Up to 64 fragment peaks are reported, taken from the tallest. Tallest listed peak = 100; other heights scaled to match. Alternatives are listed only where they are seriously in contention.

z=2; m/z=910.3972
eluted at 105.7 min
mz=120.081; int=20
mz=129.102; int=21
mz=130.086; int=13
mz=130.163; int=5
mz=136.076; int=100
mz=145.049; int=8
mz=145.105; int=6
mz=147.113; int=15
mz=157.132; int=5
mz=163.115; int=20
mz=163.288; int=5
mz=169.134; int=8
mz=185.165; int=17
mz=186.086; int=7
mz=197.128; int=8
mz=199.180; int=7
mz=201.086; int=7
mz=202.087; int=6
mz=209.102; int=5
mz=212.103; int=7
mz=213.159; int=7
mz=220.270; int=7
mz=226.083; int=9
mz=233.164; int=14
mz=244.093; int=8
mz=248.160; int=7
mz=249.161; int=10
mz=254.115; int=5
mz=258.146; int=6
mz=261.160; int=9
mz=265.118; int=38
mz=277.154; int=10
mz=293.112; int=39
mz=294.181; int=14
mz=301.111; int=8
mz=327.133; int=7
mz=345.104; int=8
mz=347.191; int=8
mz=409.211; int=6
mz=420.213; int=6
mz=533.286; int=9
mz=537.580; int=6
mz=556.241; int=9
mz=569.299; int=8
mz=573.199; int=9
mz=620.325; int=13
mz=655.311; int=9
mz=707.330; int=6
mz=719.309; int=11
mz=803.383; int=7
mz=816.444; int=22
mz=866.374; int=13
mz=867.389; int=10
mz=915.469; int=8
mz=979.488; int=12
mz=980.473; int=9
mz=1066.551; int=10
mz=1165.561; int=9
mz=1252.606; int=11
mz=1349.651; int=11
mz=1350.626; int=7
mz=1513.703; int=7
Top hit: YENPSSYLFYM[Oxidation]DFK
Est. probability: 0.99
Could also be: none in contention
Modified residues: oxidation on M11
Elemental formula: C86H114N16O26S
Precursor error: -0.7 ppm
Cleavages seen: 8 of 13
Neutral mass: 1818.780 Da
Assigned peaks: 147.113 = y1+ | 294.181 = y2+ | 409.211 = y3+ | 556.241 = y4+ | 719.309 = y5+ | 866.374 = y6+ | 707.330 = y11++ | 293.112 = b2+ | 129.102 = y1-H2O+ | 130.086 = y1-NH3+ | 277.154 = y2-NH3+ | 655.311 = y5-CH4SO+ | 1165.561 = y9-CH4SO+ | 265.118 = a2+ | 573.199 = internal-FYM[Oxidation]D | 120.081 = F immonium | 136.076 = Y immonium

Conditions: Experimental condition: organism: Clostridium kluyveri-dominated enrichment culture; material: cell pellet; medium: mineral medium. The protease here was trypsin. The mass spectrometer used was Q Exactive, with HCD as the fragmentation method.